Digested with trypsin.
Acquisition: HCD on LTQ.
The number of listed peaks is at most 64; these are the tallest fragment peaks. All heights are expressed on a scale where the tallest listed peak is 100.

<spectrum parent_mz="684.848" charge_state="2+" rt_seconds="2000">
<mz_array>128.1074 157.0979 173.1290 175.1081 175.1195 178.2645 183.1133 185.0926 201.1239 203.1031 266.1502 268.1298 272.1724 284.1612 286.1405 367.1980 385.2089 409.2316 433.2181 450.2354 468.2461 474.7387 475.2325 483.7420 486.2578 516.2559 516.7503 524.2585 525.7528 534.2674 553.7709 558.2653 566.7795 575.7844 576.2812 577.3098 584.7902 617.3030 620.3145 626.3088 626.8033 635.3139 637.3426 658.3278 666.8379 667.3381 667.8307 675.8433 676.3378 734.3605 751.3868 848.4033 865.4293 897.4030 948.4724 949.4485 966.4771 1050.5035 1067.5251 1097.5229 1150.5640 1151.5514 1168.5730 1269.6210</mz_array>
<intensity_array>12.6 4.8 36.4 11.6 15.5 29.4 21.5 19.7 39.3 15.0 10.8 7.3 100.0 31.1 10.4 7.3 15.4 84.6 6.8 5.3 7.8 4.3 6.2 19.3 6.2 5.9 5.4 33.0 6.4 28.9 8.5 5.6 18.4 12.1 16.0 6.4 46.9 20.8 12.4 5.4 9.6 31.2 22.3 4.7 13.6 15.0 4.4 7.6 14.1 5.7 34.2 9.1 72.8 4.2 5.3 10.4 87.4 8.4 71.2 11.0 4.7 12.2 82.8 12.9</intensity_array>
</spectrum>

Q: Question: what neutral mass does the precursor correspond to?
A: 1367.681 Da; that is (m/z − 1.00728) times 2.

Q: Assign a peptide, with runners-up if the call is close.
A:
  VTTTTNNLDHPR (confident, 99%)

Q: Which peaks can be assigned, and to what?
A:
173.1290,a2
175.1081,int(TT-CO)
175.1195,y1
183.1133,b2-H2O
185.0926,int(TT-H2O)
201.1239,b2
203.1031,int(TT)
272.1724,y2
284.1612,b3-H2O
385.2089,b4-H2O
409.2316,y3
433.2181,y7(2+)
474.7387,y8-H2O(2+)
475.2325,y8-NH3(2+)
483.7420,y8(2+)
486.2578,b5-H2O
524.2585,y4
525.7528,y9-NH3(2+)
534.2674,y9(2+)
575.7844,y10-H2O(2+)
576.2812,y10-NH3(2+)
584.7902,y10(2+)
620.3145,y5-NH3
626.3088,y11-H2O(2+)
626.8033,y11-NH3(2+)
635.3139,y11(2+)
637.3426,y5
675.8433,p-H2O(2+)
676.3378,p-NH3(2+)
734.3605,y6-NH3
751.3868,y6
848.4033,y7-NH3
865.4293,y7
948.4724,y8-H2O
949.4485,y8-NH3
966.4771,y8
1050.5035,y9-NH3
1067.5251,y9
1097.5229,b10
1150.5640,y10-H2O
1151.5514,y10-NH3
1168.5730,y10
1269.6210,y11

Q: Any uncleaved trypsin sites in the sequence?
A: Missed cleavages: none.

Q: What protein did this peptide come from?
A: Acetyltransferase protein (RHE_CH01772, Q2K9B9), residues 140 to 151.

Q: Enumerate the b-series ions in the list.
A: b2 and b10.

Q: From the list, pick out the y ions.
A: y1, y2, y3, y4, y5, y6, y7, y8, y9, y10 and y11.